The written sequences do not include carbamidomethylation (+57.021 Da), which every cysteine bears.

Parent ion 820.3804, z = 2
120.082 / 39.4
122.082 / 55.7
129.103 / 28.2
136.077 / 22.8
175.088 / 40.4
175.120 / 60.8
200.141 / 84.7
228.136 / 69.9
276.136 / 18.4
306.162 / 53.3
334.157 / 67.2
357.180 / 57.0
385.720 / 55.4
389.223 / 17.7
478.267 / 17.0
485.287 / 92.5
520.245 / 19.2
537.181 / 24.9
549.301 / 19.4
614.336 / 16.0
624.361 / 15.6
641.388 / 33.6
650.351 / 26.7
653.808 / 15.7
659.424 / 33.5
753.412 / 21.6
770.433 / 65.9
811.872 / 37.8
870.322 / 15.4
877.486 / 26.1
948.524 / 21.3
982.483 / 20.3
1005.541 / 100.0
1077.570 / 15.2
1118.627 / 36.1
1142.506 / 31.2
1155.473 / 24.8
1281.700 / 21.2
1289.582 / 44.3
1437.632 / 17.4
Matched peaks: {"175.120": "y1 +R", "485.287": "y4 +PNV", "641.388": "y5 +R", "770.433": "y6 +E", "385.720": "y6++", "653.808": "y10++", "334.157": "b2 +FW", "870.322": "b6", "1155.473": "b8 +ER", "624.361": "y5-NH3", "753.412": "y6-NH3", "982.483": "y8-NH3", "1142.506": "y9-NH3", "1289.582": "y10-NH3", "306.162": "a2", "811.872": "parent-NH3++", "537.181": "internal FCND", "120.082": "imm F"}
ID: FWFCNDERPNVR
Estimated confidence: probable
Modifications: only the fixed ones; Formula: C73H102N22O20S; Share of listed intensity explained: 49%; Bond coverage: 5 of 11; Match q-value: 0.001; Species: Ixodes scapularis; Neutral mass: 1638.746 Da; Peptide ends: one end was not made by the enzyme; Residues whose order the peaks leave open: F1-W2, F3-D6, P9-V11

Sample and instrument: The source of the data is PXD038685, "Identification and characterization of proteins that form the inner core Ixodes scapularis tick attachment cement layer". Species listed for the study: Ixodes scapularis and Oryctolagus cuniculus. Digestion: trypsin. The peptides were measured on Q Exactive HF.